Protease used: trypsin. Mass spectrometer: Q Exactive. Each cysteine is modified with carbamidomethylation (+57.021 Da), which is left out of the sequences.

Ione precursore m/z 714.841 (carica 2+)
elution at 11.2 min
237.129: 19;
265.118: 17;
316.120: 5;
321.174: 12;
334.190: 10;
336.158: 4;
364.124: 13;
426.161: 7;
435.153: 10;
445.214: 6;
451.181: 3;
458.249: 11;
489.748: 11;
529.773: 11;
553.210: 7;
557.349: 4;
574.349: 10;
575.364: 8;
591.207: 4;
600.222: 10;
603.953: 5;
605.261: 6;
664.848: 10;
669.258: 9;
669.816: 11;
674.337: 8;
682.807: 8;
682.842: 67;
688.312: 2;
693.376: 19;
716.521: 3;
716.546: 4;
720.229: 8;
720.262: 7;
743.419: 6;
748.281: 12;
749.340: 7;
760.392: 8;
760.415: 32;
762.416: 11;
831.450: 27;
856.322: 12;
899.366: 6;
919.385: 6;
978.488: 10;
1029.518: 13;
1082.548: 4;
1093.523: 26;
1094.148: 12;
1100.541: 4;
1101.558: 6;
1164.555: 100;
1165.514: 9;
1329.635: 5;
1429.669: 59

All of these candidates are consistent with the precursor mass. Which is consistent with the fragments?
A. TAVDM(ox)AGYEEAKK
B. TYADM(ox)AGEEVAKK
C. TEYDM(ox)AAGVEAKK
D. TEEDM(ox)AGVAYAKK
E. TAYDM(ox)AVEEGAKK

Which one? B, TYADM(ox)AGEEVAKK. Matching the b and y ions to the spectrum gives 1 for A, 11 for B, 1 for C, 0 for D and 8 for E.

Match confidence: high
Fragment matches: 574.349 is y5, 760.415 is y7, 831.450 is y8, 978.488 is y9, 489.748 is y9(2+), 1093.523 is y10, 1164.555 is y11, 265.118 is b2, 336.158 is b3, 451.181 is b4, 669.258 is b6, 1029.518 is y10-CH4SO